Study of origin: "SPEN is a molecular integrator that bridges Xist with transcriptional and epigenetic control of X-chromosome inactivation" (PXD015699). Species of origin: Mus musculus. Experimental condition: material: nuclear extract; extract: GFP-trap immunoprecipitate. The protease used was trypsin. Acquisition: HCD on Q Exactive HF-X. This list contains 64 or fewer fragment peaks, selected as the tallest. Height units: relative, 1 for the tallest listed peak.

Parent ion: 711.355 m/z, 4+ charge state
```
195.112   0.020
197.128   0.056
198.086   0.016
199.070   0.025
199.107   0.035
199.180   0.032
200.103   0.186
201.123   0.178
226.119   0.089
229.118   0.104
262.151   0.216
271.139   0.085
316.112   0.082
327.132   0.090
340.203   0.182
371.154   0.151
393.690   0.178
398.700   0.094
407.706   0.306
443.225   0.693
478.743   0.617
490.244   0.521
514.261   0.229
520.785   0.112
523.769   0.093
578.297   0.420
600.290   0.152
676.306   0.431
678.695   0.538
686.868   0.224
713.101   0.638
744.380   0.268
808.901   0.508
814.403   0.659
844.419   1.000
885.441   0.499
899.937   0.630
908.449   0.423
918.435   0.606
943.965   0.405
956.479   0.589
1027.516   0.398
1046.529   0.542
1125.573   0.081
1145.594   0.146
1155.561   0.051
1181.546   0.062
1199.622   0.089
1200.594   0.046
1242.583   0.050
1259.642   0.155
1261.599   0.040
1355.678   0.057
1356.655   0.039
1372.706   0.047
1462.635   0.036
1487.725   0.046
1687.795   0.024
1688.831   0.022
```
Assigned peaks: 197.13 -> internal-VP; 200.10 -> internal-AQ; 201.12 -> internal-DL-CO; 229.12 -> internal-DL; 262.15 -> b5-H2O++; 271.14 -> internal-AAQ; 316.11 -> internal-AED; 371.15 -> internal-PGTD; 398.70 -> b8-H2O++; 407.71 -> b8++; 443.23 -> b9++; 478.74 -> b10++; 490.24 -> y4; 514.26 -> b11++; 523.77 -> y9++; 578.30 -> b12++; 676.31 -> y6; 686.87 -> y12++; 744.38 -> y13++; 808.90 -> y14++; 814.40 -> b8; 844.42 -> y15++; 885.44 -> b9; 899.94 -> y16-NH3++; 908.45 -> y16++; 918.44 -> y8; 943.97 -> y17++; 956.48 -> b10; 1027.52 -> b11; 1046.53 -> y9; 1145.59 -> y10; 1259.64 -> y11
Peptide: STRVPGTDAAAQAEDLNVKLEGEPSMR
Reliability: 99%
Modifications: none
Share of listed intensity explained: 80%
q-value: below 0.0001
Organism: Mus musculus
Observed mass: 2841.391 Da